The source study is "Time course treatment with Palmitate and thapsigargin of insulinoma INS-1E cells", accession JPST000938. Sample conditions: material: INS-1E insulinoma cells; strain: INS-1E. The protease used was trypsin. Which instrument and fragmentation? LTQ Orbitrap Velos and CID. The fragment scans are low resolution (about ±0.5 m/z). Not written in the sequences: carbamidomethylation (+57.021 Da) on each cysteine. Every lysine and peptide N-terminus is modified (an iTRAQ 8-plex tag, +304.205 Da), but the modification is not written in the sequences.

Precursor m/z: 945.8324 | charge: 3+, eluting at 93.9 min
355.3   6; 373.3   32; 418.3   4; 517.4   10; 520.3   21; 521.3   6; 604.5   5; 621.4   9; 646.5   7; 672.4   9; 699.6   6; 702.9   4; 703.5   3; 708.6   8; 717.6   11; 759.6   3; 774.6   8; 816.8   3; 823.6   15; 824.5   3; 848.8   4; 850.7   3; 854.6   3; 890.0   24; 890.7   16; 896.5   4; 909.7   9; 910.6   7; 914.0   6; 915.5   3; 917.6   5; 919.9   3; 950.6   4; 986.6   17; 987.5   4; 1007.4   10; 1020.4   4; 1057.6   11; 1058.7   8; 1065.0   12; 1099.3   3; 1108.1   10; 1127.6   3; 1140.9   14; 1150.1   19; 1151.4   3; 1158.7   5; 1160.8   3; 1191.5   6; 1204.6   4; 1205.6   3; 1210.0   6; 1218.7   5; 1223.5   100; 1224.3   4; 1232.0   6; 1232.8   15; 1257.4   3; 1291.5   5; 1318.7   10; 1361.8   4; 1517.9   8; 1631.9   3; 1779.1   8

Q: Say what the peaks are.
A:
373.3: y3+ +PTR
520.3: y4+ +F
621.4: y5+ +T
708.6: y6+ +S
823.6: y7+ +D
986.6: y8+ +Y
1057.6: y9+ +A
1204.6: y10+ +F
1318.7: y11+ +N
418.3: b1+ +L
517.4: b2+ +V
604.5: b3+ +S
717.6: b4+ +I
774.6: b5+ +G
1517.9: b11+
759.6: b11++
816.8: b12++ +N
1779.1: b13+ +F
890.0: b13++
1007.4: b15++ +AY
1065.0: b16++ +D
1158.7: b18++ +ST
699.6: b4-H2O+
1099.3: b17-H2O++
1223.5: b19-H2O++
909.7: a6+
1150.1: b18-H2O++ or b18-NH3++
521.3: y4+ isotope
824.5: y7+ isotope
987.5: y8+ isotope
1058.7: y9+ isotope
1205.6: y10+ isotope

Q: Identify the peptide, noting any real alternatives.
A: LVSIGYPQELLNFAYDSTFPTR
ID confidence: high, 99%

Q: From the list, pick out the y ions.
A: y3, y4, y5, y6, y7, y8, y9, y10 and y11.

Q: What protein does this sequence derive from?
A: Cytosolic purine 5'-nucleotidase (Nt5c2, D3ZMY7, Rattus norvegicus), residues 77 to 98.

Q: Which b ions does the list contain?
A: b1, b2, b3, b4, b5, b11, b12, b13, b15, b16 and b18.